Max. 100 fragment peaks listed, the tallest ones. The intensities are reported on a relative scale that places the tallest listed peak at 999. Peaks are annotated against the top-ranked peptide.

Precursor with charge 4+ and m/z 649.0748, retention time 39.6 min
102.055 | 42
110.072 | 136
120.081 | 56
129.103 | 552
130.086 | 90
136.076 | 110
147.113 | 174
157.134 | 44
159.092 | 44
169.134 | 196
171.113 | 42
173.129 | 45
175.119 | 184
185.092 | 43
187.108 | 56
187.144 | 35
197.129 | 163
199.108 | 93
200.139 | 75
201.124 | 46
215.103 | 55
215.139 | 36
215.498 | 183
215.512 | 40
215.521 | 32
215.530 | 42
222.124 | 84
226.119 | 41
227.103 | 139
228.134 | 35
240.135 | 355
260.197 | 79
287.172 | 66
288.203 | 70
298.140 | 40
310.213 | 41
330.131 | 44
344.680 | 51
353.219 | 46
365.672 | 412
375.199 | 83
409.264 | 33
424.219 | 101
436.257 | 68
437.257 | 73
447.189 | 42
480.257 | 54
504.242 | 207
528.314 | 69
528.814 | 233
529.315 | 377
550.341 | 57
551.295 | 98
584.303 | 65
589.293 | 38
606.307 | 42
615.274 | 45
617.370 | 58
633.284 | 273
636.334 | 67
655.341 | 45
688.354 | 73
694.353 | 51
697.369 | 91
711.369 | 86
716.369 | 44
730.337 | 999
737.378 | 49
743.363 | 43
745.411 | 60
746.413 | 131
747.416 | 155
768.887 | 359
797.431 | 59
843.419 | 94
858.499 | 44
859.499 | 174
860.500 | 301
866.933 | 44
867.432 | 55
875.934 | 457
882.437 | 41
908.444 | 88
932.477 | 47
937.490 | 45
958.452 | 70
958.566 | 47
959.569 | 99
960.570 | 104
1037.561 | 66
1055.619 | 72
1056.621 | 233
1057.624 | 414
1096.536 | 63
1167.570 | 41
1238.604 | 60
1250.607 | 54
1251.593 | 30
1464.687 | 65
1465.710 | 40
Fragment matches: 102.055 imm(E), 175.119 y1, 200.139 b2, 287.172 b3, 298.140 int. PEA, 330.131 int. DVD, 365.672 y6^2+, 375.199 y3, 504.242 y4, 584.303 b6, 606.307 b12^2+, 615.274 y5-H2O, 633.284 y5, 655.341 b7, 694.353 int. PRDPID, 711.369 b14^2+, 730.337 y6, 768.887 b15^2+, 843.419 b9, 866.933 b17-H2O^2+, 867.432 b17-H2O^2+ isotope, 875.934 b17^2+, 932.477 b18^2+, 958.452 y8, 1096.536 y20-H2O^2+
Hits:
- KASPEAASTPRDPIDVDLPEEAER [99%]
Monoisotopic mass: 2592.2667 Da
Mass error: +1.3 ppm
Intensity explained: 35%
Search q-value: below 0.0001
Residues whose order the peaks leave open: K1-A2, P4-A6, S8-T9, P10-D12, P13-I14, A22-E23

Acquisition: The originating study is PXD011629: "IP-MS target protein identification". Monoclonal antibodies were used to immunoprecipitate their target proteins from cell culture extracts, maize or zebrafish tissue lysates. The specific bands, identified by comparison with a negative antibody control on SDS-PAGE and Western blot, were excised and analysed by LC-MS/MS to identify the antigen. The protein sample was treated with trypsin for digestion. Ion dissociation was performed by HCD.